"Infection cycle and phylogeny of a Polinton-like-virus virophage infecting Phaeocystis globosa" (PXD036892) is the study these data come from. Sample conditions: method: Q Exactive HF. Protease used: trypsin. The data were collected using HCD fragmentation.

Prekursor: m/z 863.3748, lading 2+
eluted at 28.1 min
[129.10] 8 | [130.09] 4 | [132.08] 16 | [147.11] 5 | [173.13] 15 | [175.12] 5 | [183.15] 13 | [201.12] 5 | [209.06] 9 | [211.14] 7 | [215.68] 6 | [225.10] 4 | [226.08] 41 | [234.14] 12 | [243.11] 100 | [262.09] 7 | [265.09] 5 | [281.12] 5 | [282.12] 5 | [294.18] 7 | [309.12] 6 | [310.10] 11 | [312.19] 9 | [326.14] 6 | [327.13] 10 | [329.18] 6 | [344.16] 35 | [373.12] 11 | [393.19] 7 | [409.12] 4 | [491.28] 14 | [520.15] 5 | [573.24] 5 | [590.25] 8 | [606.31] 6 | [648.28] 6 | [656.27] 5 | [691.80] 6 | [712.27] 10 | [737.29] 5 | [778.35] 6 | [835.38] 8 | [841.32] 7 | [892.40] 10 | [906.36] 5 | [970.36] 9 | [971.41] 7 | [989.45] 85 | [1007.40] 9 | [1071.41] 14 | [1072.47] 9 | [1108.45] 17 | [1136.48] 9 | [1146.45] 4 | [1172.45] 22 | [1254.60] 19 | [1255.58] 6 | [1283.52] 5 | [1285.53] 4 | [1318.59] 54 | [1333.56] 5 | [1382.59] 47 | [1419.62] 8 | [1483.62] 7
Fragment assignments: 175.12 [y1]; 393.19 [y3]; 712.27 [y6]; 841.32 [y7]; 970.36 [y8]; 1071.41 [y9]; 1172.45 [y10]; 1285.53 [y11]; 1382.59 [y12]; 691.80 [y12++]; 243.11 [b2]; 344.16 [b3]; 1333.56 [b12]; 648.28 [y6-CH4SO]; 906.36 [y8-CH4SO]; 1007.40 [y9-CH4SO]; 1108.45 [y10-CH4SO]; 1318.59 [y12-CH4SO]; 225.10 [b2-H2O]; 226.08 [b2-NH3]; 326.14 [b3-H2O]; 327.13 [b3-NH3]; 183.15 [internal PI-CO]; 211.14 [internal PI]; 294.18 [internal TPI-H2O]; 312.19 [internal TPI]
Proposed sequence: NQTPITTEEGM[Oxidation]DM[Oxidation]AR (very high)
Modified residues: oxidation on M11 and oxidation on M13
Chemical formula: C67H112N20O29S2
Precursor mass error: +0.3 ppm
Explained intensity: 55%
Bond coverage: 10 of 14
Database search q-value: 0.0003
Source protein: Uncharacterized protein (PANT1444_LOCUS16949, A0A7S0F3U2)
Residues: 136-150
Neutral mass: 1724.735 Da
Order not shown by the fragments: N1-Q2, G10-D12, M13-A14